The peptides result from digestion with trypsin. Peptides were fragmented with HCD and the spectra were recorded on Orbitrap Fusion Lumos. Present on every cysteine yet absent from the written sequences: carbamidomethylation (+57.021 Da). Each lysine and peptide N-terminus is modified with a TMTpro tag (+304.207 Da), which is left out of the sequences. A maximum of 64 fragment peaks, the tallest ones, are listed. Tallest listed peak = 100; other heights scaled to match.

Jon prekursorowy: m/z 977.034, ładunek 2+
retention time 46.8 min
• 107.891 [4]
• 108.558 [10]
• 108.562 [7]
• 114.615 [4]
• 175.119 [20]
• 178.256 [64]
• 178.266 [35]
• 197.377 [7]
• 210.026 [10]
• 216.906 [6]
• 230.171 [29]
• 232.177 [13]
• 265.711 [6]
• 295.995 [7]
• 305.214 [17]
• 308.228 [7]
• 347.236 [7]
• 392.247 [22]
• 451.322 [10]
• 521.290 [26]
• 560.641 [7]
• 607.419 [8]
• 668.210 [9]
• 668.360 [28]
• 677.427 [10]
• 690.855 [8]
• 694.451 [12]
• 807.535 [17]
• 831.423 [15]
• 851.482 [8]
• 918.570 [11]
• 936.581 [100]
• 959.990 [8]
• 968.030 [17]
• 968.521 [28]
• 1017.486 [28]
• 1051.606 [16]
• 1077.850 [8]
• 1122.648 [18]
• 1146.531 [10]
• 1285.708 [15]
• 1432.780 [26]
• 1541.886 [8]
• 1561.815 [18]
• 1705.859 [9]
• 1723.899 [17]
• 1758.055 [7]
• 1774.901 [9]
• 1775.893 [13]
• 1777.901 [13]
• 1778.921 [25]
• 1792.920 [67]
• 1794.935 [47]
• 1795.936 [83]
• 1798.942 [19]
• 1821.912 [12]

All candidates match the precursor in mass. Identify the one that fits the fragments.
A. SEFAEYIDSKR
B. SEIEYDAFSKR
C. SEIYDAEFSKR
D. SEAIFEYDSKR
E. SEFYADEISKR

The answer is E.

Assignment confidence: near certain, 99%
Fragment ions: y1 (175.119); whole tag (305.214); b1 (392.247); b2 (521.290); y2 (607.419); b3 (668.360); y3-17 (677.427); y3 (694.451); y4 (807.535); b4 (831.423); y5-18 (918.570); y5 (936.581); parent-18^2 (968.030); parent-17^2 (968.521); b6 (1017.486); y6 (1051.606); y7 (1122.648); b7 (1146.531); y8 (1285.708); y9 (1432.780); y10 (1561.815)